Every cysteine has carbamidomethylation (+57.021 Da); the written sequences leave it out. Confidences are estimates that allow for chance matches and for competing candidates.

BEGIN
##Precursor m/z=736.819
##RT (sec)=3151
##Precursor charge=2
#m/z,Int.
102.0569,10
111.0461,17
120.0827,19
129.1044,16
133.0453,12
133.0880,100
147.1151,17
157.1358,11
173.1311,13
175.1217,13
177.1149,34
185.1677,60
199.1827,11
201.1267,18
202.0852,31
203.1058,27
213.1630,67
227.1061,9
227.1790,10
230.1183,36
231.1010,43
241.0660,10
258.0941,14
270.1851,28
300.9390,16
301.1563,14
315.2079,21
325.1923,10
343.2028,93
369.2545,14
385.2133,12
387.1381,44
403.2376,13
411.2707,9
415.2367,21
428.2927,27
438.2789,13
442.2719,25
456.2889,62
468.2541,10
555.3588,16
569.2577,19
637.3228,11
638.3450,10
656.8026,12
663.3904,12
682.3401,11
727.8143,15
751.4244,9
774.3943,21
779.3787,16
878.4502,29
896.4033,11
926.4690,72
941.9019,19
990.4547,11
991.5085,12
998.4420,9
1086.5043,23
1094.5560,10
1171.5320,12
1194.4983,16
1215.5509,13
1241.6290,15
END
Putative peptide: CPECPFLSFCR
Estimated probability: 0.99
Chemical formula: C63H93N17O18S3; Theoretical neutral mass: 1471.6047 Da; Share of listed intensity explained: 19%; Bond coverage: 7 of 10; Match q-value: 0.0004; Protein's organism: Brochothrix thermosphacta
Labelled peaks: 175.1217 y1, 569.2577 y4, 682.3401 y5, 926.4690 y7, 1086.5043 y8, 1215.5509 y9, 656.8026 y10(2+), 258.0941 b2, 387.1381 b3, 133.0453 a1, 727.8143 precursor-18(2+), 102.0569 imm E, 120.0827 imm F
Probable second peptide in the scan: LGEHNIDVLEGNEQFINAAK, charge 3, m/z 737.72; its peaks: 147.1151 y1, 403.2376 y4, 663.3904 y6, 779.3787 b7, 878.4502 b8

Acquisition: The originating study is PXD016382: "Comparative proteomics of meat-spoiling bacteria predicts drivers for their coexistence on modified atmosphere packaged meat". Protein cleavage by trypsin. Instrument and fragmentation method: Q Exactive HF-X, HCD.